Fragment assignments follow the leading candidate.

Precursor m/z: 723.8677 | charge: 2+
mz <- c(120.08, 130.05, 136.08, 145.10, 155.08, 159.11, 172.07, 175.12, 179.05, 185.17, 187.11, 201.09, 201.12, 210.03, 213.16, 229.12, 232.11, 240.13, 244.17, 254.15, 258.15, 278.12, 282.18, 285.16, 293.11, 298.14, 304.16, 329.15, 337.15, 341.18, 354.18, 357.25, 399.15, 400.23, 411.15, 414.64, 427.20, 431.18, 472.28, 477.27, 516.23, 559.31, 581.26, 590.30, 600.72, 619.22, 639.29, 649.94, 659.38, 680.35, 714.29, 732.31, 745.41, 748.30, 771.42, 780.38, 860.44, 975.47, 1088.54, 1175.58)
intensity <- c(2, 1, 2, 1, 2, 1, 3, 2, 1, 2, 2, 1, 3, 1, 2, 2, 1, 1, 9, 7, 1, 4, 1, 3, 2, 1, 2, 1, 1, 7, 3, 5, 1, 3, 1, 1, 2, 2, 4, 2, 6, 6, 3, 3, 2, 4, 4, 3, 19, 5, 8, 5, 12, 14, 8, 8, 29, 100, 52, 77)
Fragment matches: 244.17: y2 +PK, 357.25: y3 +L, 559.31: y5 +SD, 745.41: y7 +SV, 860.44: y8 +D, 1088.54: y10 +IN[+0.9840], 1175.58: y11 +S, 472.28: b5, 975.47: b10, 155.08: b2-H2O, 254.15: b3-H2O, 341.18: b4-H2O, 145.10: a2, 159.11: int. VS-CO, 187.11: int. VS, 201.12: int. TV, 229.12: int. IN[+0.9840], 431.18: int. SIN[+0.9840]D
Match: ATVSIN[+0.9840]DSVSDLPK [99%]
Mods: deamidation on N6
Elemental formula: C61H103N15O25
Calculated mass: 1445.7250 Da
Explained intensity: 69%
Cleavages seen: 9 of 13
Protein match: FRAS1-related extracellular matrix protein 2 (FREM2, Q5SZK8)
Protein positions: 2116-2129
Organism: Homo sapiens
Residues whose order the peaks leave open: A1-V3, S8-V9, P13-K14

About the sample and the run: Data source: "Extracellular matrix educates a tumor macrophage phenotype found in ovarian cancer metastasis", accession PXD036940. Taxonomy: Homo sapiens. Digestion enzyme: trypsin. The instrument used was Q Exactive.